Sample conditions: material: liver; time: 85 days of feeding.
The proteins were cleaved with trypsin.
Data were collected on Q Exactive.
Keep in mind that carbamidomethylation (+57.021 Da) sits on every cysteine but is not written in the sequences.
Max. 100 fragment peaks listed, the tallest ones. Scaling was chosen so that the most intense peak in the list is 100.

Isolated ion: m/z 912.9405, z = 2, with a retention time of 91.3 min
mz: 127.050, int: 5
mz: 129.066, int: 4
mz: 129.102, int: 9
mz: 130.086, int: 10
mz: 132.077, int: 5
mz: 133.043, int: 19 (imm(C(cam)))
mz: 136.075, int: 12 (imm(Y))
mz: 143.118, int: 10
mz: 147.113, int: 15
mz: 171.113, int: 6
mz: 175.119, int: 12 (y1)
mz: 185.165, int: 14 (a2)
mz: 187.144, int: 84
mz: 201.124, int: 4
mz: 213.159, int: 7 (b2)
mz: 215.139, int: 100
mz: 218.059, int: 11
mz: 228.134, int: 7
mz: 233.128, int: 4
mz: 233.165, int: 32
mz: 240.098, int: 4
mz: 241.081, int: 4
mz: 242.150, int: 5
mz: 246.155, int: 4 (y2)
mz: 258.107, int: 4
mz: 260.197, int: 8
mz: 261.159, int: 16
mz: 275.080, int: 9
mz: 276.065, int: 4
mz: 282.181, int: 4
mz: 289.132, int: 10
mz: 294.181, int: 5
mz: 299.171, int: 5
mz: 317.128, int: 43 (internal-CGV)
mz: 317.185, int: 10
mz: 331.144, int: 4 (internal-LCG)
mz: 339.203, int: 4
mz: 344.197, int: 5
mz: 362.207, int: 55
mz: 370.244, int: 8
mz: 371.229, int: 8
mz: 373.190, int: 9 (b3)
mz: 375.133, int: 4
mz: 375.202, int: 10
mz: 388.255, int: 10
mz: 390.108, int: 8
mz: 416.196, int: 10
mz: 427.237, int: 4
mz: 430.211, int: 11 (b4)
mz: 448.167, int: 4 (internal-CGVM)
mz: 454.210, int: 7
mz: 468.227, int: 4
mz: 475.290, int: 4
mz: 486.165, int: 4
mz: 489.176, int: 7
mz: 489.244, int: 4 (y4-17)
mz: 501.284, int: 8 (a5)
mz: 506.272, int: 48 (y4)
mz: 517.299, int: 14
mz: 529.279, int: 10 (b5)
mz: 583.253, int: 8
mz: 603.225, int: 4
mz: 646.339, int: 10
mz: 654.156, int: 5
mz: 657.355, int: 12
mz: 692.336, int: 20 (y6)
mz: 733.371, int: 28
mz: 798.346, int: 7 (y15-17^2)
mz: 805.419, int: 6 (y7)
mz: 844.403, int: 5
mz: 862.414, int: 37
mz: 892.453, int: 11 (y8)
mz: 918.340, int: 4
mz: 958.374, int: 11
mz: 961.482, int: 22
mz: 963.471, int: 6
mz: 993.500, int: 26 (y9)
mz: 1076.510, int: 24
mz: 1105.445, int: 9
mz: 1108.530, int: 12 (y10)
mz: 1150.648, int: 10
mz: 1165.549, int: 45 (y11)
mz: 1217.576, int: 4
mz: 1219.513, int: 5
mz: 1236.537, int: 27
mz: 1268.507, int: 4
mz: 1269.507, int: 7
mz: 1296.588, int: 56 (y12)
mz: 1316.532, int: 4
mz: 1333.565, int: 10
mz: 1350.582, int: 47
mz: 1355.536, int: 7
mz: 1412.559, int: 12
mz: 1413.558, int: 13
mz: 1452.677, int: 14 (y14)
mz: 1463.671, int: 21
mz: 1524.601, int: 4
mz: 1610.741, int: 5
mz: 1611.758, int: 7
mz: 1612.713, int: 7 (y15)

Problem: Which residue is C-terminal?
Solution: It is arginine (R).

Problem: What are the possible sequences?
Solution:
1. VLCGVMGDTSLGEPYAR, probability 0.90